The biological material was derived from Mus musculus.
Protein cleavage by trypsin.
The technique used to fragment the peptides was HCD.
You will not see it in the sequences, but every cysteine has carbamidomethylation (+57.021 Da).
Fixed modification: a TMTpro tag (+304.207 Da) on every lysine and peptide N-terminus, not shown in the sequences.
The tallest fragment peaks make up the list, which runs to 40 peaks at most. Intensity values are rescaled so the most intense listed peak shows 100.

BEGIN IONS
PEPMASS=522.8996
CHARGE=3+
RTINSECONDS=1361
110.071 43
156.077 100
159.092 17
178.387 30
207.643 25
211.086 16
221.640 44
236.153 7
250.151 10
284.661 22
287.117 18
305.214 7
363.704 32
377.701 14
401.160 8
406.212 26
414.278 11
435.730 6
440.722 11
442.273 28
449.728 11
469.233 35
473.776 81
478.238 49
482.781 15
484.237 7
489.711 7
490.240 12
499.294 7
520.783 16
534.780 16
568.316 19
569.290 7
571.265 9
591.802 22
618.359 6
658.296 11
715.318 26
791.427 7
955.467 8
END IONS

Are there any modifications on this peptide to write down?
Yes; phosphorylation on S3.

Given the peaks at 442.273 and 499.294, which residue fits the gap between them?
The residue mass of glycine (G) is 57.021, which matches the gap of 57.021.

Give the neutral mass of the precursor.
Multiplying (m/z − 1.00728) by 3 gives a neutral mass of 1565.677 Da.

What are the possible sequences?
1) HGS[+79.9663]WGSGLNMH (prob. 99%)

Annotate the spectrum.
110.071 imm. H
156.077 y1
159.092 imm. W
221.640 b1^2
250.151 b2^2
284.661 b3-H3PO4^2
287.117 y2
305.214 whole tag
377.701 b4-H3PO4^2
401.160 y3
406.212 b5-H3PO4^2
414.278 a1
442.273 b1
449.728 b6-H3PO4^2
478.238 b7-H3PO4^2
489.711 b6-H2O^2
490.240 precursor-H3PO4^3
499.294 b2
534.780 b8-H3PO4^2
568.316 b3-H3PO4
571.265 y5
591.802 b9-H3PO4^2
658.296 y6
715.318 y7
955.467 b7-H3PO4

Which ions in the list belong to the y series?
y1, y2, y3, y5, y6 and y7.

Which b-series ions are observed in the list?
b1 and b2.

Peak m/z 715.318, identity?
The ion at m/z 715.318 is y7, corresponding to the last 7 residues (GSGLNMH), charge 1+.